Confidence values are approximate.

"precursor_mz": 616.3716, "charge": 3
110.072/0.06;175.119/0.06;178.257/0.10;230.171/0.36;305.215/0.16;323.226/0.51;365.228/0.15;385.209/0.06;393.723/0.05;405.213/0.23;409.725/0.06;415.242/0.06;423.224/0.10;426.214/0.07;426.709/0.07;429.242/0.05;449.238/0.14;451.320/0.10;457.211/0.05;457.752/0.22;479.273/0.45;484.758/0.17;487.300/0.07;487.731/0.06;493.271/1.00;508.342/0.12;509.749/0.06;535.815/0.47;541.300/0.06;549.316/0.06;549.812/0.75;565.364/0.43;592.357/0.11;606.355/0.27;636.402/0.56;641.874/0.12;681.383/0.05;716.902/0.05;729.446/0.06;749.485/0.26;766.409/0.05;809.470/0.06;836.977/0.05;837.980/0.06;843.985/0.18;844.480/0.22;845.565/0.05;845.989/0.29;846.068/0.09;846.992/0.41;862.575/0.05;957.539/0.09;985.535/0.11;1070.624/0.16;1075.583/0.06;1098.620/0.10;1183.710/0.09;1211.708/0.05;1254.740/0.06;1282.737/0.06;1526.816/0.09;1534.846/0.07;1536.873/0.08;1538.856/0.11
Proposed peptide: [TMTpro]-RMGHAGAIIAGGK[TMTpro]
Chance of being right: 99%
Modified residues: a TMTpro tag on the N-terminus and a TMTpro tag on K13
Molecular formula: C68[13C]14H141N21[15N]4O20S
Mass error: +4.0 ppm
Intensity explained: 53%
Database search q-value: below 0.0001
From protein: Succinate--CoA ligase [ADP/GDP-forming] subunit alpha, mitochondrial (Suclg1, Q9WUM5)
Organism: Mus musculus
Measured neutral mass: 1846.093 Da
Stretches of unproven order: R1-M2, G3-H4
Interpreted peaks:
493.27  b7++
549.81  b8++
636.40  y4+
565.36  y3+
606.36  b9++
749.49  y5+
457.75  b6++
484.76  b7-NH3++
305.22  cleaved tag
1070.62  a8+
449.24  b6-NH3++
641.87  b10++
508.34  y2+
592.36  b2+
985.54  b7+
451.32  y1+
1098.62  b8+
957.54  a7+
1183.71  a9+
487.30  y8-NH3++
110.07  immonium H
1254.74  a10+
541.30  b8-NH3++
1282.74  b10+
385.21  b4-NH3++
429.24  b5++
862.58  y6+
1211.71  b9+
393.72  b4++

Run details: organism=Mus musculus. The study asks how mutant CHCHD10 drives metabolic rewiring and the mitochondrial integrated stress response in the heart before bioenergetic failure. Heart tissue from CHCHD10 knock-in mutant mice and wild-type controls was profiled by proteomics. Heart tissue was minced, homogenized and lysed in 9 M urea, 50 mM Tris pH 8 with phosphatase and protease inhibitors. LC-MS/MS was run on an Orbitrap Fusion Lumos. The protease used was trypsin. Spectra were recorded on Orbitrap Fusion Lumos using HCD fragmentation.